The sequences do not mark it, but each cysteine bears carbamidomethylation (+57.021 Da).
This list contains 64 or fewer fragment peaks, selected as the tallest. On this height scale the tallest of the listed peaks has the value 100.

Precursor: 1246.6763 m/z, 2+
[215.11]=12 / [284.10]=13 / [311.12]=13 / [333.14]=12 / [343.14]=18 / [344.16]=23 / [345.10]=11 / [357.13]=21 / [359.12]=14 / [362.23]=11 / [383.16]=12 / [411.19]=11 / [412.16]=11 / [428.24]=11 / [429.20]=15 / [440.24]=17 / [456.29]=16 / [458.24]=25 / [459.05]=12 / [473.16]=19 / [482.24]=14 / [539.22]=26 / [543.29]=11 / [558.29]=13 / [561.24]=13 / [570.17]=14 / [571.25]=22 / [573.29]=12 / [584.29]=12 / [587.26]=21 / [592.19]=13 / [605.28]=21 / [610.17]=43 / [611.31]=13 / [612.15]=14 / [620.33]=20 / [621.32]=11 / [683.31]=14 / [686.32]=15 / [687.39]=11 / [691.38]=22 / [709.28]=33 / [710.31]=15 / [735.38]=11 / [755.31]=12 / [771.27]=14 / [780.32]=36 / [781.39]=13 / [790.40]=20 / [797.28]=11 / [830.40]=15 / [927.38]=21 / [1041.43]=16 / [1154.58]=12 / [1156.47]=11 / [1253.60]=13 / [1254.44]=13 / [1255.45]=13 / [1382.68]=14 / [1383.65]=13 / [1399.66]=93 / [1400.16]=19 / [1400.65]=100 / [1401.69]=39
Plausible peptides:
1. VEGGIFTIYIPPSEAQVAFNLVK: 90%
Modifications: none
Theoretical neutral mass: 2491.3363 Da
Precursor mass error: +0.7 ppm
Share of listed intensity explained: 23%
Bond coverage: 7 of 22
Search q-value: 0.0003
Source protein: Uncharacterized protein (Tery_1093, Q116W5)
Location: 562-584
Protein's organism: Trichodesmium erythraeum
Neutral mass: 2491.338 Da
Residues the ladder does not order: V1-G4, I5-I10, P11-Q16, L21-K23
Fragment assignments: 359.12 -> y3; 473.16 -> y4; 620.33 -> y5; 691.38 -> y6; 790.40 -> y7; 1399.66 -> y13; 343.14 -> b4; 1382.68 -> y13-NH3; 686.32 -> b7-H2O; 428.24 -> a5; 456.29 -> b5 or y4-NH3; 1383.65 -> y13-NH3 13C

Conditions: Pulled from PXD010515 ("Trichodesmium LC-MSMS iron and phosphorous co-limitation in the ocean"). The sample material stems from Trichodesmium erythraeum IMS101. Sample conditions: strain: IMS101. Peptides were generated by digestion with trypsin. Instrument: Orbitrap Fusion. Low-resolution MS/MS; allow 0.5 m/z on fragment masses.